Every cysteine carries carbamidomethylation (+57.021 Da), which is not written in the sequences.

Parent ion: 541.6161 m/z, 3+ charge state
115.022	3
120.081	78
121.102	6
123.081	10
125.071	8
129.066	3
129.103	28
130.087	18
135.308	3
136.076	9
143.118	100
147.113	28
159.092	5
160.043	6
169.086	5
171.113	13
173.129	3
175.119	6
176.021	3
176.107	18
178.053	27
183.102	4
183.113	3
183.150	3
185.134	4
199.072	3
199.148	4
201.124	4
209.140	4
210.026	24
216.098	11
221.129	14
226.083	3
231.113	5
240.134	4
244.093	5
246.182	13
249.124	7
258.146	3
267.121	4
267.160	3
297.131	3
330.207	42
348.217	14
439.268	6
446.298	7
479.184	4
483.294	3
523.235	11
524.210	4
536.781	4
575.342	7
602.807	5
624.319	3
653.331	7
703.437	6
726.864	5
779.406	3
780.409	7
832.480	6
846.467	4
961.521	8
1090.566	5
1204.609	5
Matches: no peptide assigned

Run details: The proteins underwent trypsin digestion. The peptide ions were fragmented by HCD; the mass spectrometer was Q Exactive.